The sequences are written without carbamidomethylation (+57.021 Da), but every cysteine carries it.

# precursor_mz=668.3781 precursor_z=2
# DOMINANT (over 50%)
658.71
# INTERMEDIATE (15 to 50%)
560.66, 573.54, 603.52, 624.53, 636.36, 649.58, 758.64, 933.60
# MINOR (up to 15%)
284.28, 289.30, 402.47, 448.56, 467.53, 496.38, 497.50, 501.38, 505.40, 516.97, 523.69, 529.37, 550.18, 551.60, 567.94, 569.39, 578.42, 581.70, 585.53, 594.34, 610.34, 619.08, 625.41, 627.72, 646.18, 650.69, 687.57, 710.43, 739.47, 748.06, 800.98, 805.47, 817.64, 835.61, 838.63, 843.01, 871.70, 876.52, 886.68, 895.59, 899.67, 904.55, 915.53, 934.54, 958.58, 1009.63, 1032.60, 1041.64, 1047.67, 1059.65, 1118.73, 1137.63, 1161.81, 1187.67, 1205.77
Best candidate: VVQNHASVVINR - high, 99%
Precursor error: -0.2 ppm
Explained intensity: 26%
Backbone bonds with an ion: 10 of 11
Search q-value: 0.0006
Observed mass: 1334.742 Da
Order not fixed by the main ion series: S7-V8
Peak identities: 289.30 [y2], 402.47 [y3], 501.38 [y4], 687.57 [y6], 758.64 [y7], 895.59 [y8], 1009.63 [y9], 505.40 [y9(2+)], 1137.63 [y10], 569.39 [y10(2+)], 619.08 [y11(2+)], 578.42 [b5], 649.58 [b6], 835.61 [b8], 1047.67 [b10], 1161.81 [b11], 650.69 [b6 M+1]

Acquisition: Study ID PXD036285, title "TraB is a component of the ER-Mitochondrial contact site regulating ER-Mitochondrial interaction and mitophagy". This sample is of Arabidopsis thaliana origin. Sample conditions: material: cell suspension culture; strain: PSB-D. The proteins had been digested by trypsin. Instrument = LTQ Orbitrap Velos. Fragment m/z values are accurate only to about 0.5.